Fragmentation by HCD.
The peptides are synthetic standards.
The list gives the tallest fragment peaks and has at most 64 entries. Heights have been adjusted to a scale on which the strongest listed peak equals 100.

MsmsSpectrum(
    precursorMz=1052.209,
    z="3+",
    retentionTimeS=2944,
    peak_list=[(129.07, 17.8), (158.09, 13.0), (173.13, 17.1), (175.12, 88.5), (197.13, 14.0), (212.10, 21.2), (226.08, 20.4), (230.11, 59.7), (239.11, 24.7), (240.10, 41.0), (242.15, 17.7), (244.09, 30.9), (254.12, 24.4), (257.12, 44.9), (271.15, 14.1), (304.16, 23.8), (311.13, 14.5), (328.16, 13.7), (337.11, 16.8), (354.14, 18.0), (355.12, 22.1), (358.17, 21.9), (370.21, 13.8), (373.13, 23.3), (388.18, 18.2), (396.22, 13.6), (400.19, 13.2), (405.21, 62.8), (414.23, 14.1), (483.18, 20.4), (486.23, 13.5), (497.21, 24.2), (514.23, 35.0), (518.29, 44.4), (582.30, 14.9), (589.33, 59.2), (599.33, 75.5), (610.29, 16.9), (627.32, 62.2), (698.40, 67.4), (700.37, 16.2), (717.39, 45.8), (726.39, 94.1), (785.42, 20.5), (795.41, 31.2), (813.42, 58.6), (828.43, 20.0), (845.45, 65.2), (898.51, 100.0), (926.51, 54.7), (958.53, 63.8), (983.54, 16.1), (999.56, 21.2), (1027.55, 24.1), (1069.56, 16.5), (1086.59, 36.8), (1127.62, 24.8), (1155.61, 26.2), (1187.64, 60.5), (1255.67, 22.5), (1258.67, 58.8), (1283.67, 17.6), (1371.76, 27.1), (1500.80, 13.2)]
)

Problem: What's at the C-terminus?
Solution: Arginine (R).

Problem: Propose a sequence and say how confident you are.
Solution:
  NRENIVSITQQQNEELATQLQQALTER | 0.99

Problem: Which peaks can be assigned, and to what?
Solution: 175.12 y1; 304.16 y2; 405.21 y3; 518.29 y4; 589.33 y5; 717.39 y6; 845.45 y7; 958.53 y8; 1086.59 y9; 1187.64 y10; 1258.67 y11; 1371.76 y12; 1500.80 y13; 271.15 b2; 400.19 b3; 514.23 b4; 627.32 b5; 726.39 b6; 813.42 b7; 926.51 b8; 1027.55 b9; 1155.61 b10; 1283.67 b11; 158.09 y1-NH3; 388.18 y3-NH3; 700.37 y6-NH3; 828.43 y7-NH3; 1069.56 y9-NH3; 254.12 b2-NH3; 497.21 b4-NH3; 610.29 b5-NH3; 795.41 b7-H2O; 599.33 a5; 698.40 a6; 785.42 a7; 898.51 a8; 999.56 a9; 1127.62 a10; 1255.67 a11; 212.10 TQ-H2O internal; 226.08 EN-H2O internal; 230.11 TQ internal; 242.15 QL internal; 244.09 EN internal; 257.12 QQ internal; 328.16 QQA internal; 355.12 NEE-H2O internal; 358.17 TQQ internal; 370.21 QLQ internal; 373.13 NEE internal; 414.23 NIVS internal; 486.23 TQQQ internal

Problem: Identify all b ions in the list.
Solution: b2, b3, b4, b5, b6, b7, b8, b9, b10 and b11.

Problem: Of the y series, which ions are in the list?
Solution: y1, y2, y3, y4, y5, y6, y7, y8, y9, y10, y11, y12 and y13.

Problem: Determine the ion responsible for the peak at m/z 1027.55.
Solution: The ion at m/z 1027.55 is b9, corresponding to the first 9 residues (NRENIVSIT), charge 1+.